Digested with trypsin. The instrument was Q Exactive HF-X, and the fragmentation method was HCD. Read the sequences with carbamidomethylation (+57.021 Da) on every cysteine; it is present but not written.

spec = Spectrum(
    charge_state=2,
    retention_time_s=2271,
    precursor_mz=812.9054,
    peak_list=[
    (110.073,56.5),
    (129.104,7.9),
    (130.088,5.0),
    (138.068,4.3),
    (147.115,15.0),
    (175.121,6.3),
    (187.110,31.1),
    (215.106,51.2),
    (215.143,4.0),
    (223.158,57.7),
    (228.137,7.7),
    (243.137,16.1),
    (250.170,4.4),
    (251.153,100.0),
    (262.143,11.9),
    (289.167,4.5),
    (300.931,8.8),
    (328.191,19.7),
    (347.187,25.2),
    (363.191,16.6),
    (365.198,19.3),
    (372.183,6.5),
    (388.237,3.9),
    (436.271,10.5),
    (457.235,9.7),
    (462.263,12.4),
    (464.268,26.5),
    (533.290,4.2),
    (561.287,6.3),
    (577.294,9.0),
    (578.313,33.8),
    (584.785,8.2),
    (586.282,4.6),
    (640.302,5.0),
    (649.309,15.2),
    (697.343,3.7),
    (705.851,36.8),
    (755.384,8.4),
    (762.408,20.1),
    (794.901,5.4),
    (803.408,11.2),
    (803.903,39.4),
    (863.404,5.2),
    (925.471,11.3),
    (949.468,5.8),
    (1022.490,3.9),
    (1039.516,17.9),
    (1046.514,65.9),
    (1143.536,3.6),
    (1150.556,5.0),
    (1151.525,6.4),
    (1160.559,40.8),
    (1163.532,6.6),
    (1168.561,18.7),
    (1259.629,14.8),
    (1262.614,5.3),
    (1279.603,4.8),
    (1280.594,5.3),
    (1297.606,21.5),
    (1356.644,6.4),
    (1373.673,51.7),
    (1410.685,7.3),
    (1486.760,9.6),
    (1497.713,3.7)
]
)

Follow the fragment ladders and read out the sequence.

The precursor is at m/z 812.9054, its charge is 2+, and its neutral mass is 1623.796 Da.

y ladder, read from the C-terminal end, beginning with water plus a proton (19.018):
y1 147.115: +128.097 = K
y2 262.143: +115.028 = D
y3 363.191: +101.048 = T
y4 462.263: +99.072 = V
y5 577.294: +115.031 = D
y7 762.408: +185.114 = possibly G + K
y8 925.471: +163.063 = Y
y9 1039.516: +114.045 = N
y10 1168.561: +129.045 = E
y11 1297.606: +129.045 = E
y12 1410.685: +113.079 = L/I
The gap from the last y ion to the whole peptide (MH+) is 214.12, which corresponds to possibly L/I + T

b ladder (N-terminus first), start = proton (1.007):
b2 215.106: +214.099 = possibly D + V
b3 328.191: +113.085 = L/I
b4 457.235: +129.044 = E
b5 586.282: +129.047 = E
b? 1163.532: +577.250 = unidentified residues
b? 1262.614: +99.082 = V
What is left from the last b ion to MH+ less water: 344.18 = unidentified residues

Together the steps give [214.099]LEENY[185.114]DVTDK, with each open stretch written as its mass. L is written for L/I.

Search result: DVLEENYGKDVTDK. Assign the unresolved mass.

214.099 Da is DV, whose residues add up to 214.095.
185.114 Da is GK, whose residues add up to 185.116.
Calculated mass 1623.763 Da; observed 1623.796 Da.

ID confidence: 90%
Interpreted peaks:
y1-H2O 129.10
y1-NH3 130.09
y1 147.12
a2 187.11
b2 215.11
y2 262.14
b3 328.19
y3 363.19
internal LEE 372.18
b4 457.24
y4 462.26
y5 577.29
y10++ 584.79
b5 586.28
y11-H2O++ 640.30
y11++ 649.31
y12-NH3++ 697.34
y12++ 705.85
y13++ 755.38
y7 762.41
precursor-H2O++ 803.90
y8 925.47
y9-NH3 1022.49
y9 1039.52
y10-H2O 1150.56
y10-NH3 1151.53
b10 1163.53
y10 1168.56
b11 1262.61
y11-H2O 1279.60
y11-NH3 1280.59
y11 1297.61
y12 1410.69
Probable second peptide in the scan: HLNVNPSNSSWVNR/2 at m/z 812.41, with y1 175.12, b2 251.15, y2 289.17, b3 365.20, y3 388.24, b4 464.27, b5 578.31, y9 1046.51, y10 1160.56, y11 1259.63, y12 1373.67, y13 1486.76